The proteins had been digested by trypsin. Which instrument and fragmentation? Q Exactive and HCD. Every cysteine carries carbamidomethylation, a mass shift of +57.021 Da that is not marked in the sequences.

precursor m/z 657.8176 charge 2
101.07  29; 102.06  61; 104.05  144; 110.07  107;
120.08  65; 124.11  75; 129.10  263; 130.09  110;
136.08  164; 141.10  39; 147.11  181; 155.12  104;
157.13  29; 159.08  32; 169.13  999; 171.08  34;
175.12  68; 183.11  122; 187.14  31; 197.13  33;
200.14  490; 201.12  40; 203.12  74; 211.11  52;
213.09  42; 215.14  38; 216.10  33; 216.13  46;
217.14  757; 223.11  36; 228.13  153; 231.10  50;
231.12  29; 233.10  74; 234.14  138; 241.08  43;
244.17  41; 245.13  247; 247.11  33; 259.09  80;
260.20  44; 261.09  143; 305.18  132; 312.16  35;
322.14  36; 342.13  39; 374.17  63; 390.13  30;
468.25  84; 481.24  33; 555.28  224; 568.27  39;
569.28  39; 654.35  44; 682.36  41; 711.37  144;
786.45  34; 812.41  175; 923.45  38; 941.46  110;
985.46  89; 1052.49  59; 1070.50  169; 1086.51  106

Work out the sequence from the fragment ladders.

With a charge of 2+, the precursor at m/z 657.8176 amounts to 1313.621 Da as a neutral molecule.

Series: y; read from: C-terminus; start: water plus a proton (19.018):
y1 147.11: +128.09 = K
y2 234.14: +87.03 = S
y3 305.18: +71.04 = A
y4 468.25: +163.07 = Y
y5 555.28: +87.03 = S
y6 654.35: +99.07 = V
y7 711.37: +57.02 = G
y8 812.41: +101.04 = T
y9 941.46: +129.05 = E
y10 1070.50: +129.04 = E
Remainder from the last y ion to MH+: 244.13 = maybe F + P, or L/I + M; order not shown

b ions: N-terminus first, starting mass one proton (1.007):
b2 245.13: +244.12 = maybe F + P, or L/I + M; order not shown
b3 374.17: +129.04 = E

Together the steps give [244.12 Da]EETGVSYASK, with each open stretch written as its mass.

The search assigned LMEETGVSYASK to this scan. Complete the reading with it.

LM accounts for the 244.12 gap (calc. 244.125).
The whole peptide comes to 1313.617 Da, against 1313.621 measured.

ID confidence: 99%
Matched peaks:
mz,ion
102.06,E immonium
104.05,M immonium
129.10,y1-H2O
130.09,y1-NH3
136.08,Y immonium
147.11,y1
159.08,int. TG
213.09,int. ET-H2O
216.13,y2-H2O
217.14,a2
231.10,int. ET
233.10,int. ME-CO
234.14,y2
241.08,int. EE-H2O
245.13,b2
259.09,int. EE
261.09,int. ME
305.18,y3
322.14,int. SYA
374.17,b3
390.13,int. MEE
468.25,y4
555.28,y5
654.35,y6
711.37,y7
812.41,y8
923.45,y9-H2O
941.46,y9
1052.49,y10-H2O
1070.50,y10